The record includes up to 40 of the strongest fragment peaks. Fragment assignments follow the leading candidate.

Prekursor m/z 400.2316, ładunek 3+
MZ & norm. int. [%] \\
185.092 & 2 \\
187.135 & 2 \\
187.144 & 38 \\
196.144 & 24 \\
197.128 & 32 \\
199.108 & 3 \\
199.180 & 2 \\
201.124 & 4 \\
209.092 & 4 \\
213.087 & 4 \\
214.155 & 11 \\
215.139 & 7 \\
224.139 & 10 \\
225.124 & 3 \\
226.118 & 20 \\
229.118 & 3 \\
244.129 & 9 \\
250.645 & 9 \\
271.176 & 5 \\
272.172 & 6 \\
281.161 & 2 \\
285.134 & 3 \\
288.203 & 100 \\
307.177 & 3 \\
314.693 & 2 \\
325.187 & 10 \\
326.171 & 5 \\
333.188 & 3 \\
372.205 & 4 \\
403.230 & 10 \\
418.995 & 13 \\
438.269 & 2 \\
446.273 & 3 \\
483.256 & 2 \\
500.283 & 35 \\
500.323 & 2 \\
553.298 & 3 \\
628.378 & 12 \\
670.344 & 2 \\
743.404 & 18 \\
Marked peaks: y2 at 288.203 | y3 at 403.230 | y4 at 500.283 | y4++ at 250.645 | y5 at 628.378 | y5++ at 314.693 | y6 at 743.404 | y6++ at 372.205 | y2-NH3 at 271.176 | y4-NH3 at 483.256 | b2-H2O at 224.139 | b2-NH3 at 225.124 | b3-H2O at 325.187 | b3-NH3 at 326.171 | b4-H2O at 438.269 | b5-H2O at 553.298 | a2 at 214.155 | PD-CO internal at 185.092 | IT-CO internal at 187.144 | IT-H2O internal at 197.128 | ID-CO internal at 201.124 | PD internal at 213.087 | IT internal at 215.139 | ID internal at 229.118 | DK internal at 244.129
Candidate peptides:
1) QITIDKPDIR | 0.99
PTMs: none
Theoretical neutral mass: 1197.6717 Da
Mass error: +1.0 ppm
Intensity explained: 79%
Bonds covered: 5 of 9
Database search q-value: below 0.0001
Protein match: ATP-dependent zinc metalloprotease FtsH (ftsH-2, Q8KFM5)
Protein positions: 373-382
Measured neutral mass: 1197.673 Da
Residues whose order the peaks leave open: Q1-I4, I9-R10

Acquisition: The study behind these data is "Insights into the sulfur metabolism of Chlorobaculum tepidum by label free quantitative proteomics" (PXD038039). Species sampled: Chlorobaculum tepidum TLS. Experimental condition: material: whole cell lysate; time: 40 hours post incubation. Digested with trypsin. These are HCD spectra.